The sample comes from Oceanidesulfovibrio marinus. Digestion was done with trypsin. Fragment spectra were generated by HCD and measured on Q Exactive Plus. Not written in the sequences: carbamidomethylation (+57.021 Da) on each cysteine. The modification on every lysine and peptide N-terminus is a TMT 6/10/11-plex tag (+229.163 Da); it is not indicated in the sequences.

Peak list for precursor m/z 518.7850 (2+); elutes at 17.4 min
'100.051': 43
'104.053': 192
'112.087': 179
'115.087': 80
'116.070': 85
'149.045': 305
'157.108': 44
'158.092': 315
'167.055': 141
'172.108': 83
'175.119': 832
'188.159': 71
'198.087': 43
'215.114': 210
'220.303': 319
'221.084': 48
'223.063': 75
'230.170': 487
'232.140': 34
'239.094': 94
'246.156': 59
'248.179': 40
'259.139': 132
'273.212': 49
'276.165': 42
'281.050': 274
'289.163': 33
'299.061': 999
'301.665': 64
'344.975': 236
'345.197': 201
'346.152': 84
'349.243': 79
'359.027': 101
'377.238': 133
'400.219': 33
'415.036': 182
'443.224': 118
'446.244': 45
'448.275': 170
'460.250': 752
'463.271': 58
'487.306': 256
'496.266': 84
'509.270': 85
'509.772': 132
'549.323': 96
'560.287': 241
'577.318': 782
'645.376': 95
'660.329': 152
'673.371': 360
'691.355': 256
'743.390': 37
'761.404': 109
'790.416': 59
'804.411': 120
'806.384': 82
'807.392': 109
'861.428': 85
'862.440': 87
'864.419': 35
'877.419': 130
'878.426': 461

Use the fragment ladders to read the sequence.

The neutral mass of the precursor (m/z 518.7850, 2+) is 1035.555 Da.

y ladder from the C-terminus, baseline water + proton = 19.018:
y1 175.119: +156.101 = R
y2 276.165: +101.046 = T
y4 460.250: +184.085 = a gap that may be P + S (this step gives no order)
y6 660.329: +200.079 = a gap that may be A + E (this step gives no order)
Difference between MH+ and the last y ion: 376.23 = F with the terminal +229.16

We read the b series from the N-terminus, starting from a proton (1.007):
b1 377.238: +376.231 = F with the terminal +229.16
b2 448.275: +71.037 = A
b3 577.318: +129.043 = E
b5 761.404: +184.086 = a gap that may be P + S (this step gives no order)
The last b ion falls 257.15 short of MH+ minus water, which corresponds to a gap that may be R + T (this step gives no order)

These singly charged ions give only part of the sequence: FAE<184.086>TR.

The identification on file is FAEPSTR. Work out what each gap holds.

PS accounts for the 184.086 gap (calc. 184.085).
Whole peptide: calculated 1035.555 Da, measured 1035.555.

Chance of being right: 0.95
Marked peaks: imm. R-NH3 at 112.09, y1-H2O at 157.11, y1-NH3 at 158.09, y1 at 175.12, whole tag at 230.17, y2-NH3 at 259.14, y2 at 276.17, a1 at 349.24, b1 at 377.24, y4-NH3 at 443.22, b2 at 448.28, y4 at 460.25, a3 at 549.32, b3 at 577.32, y6 at 660.33, b5-H2O at 743.39, b5 at 761.40